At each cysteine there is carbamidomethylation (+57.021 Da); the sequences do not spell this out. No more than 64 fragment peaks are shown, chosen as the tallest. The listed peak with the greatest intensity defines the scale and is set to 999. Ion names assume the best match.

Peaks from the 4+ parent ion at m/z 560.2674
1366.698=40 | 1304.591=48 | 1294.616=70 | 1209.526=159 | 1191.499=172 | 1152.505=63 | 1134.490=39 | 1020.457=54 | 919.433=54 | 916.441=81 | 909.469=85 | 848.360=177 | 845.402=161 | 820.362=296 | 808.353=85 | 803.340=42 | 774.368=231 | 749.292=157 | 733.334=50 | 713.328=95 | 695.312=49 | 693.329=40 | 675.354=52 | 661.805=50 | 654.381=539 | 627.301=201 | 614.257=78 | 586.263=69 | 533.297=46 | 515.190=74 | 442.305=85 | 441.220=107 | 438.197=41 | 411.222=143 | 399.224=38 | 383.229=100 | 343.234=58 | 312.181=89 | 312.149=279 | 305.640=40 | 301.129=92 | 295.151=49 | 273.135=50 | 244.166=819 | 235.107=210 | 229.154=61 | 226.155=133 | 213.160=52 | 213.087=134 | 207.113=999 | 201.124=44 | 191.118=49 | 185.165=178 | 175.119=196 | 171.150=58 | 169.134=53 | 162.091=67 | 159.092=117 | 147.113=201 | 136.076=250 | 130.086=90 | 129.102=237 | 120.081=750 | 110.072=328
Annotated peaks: 175.119 y1 +R, 312.181 y2 +H, 441.220 y3 +E, 627.301 y4 +W, 774.368 y5 +F, 845.402 y6 +A, 916.441 y7 +A, 301.129 b2 +HY, 1152.505 b10, 1209.526 b11 +G, 661.805 b12++ +L, 295.151 y2-NH3, 305.640 y4-NH3++, 1020.457 b9-NH3, 1134.490 b10-H2O, 1304.591 b12-H2O, 273.135 a2, 438.197 internal-PPQD, 110.072 H immonium, 120.081 F immonium, 136.076 Y immonium, 159.092 W immonium
Best candidate: HYKPPQDGNDGLAAFWEHR (near certain, 99%)
Mods: none
Precursor mass error: +0.1 ppm
Matched intensity: 33%
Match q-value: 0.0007
Neutral mass: 2237.040 Da
Residues the ladder does not order: H1-Y2, K3-D10

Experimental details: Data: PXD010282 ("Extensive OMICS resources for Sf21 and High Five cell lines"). The study covers Spodoptera frugiperda and Trichoplusia ni. Experimental condition: strain: Sf21; material: cells; extract: tryptic peptides, high pH reversed-phase prefractionated; method: MaxQuant Andromeda peak list, HCD FTMS. Protease used: trypsin. Fragment peaks have been charge-reduced to 1+ wherever their charge could be determined.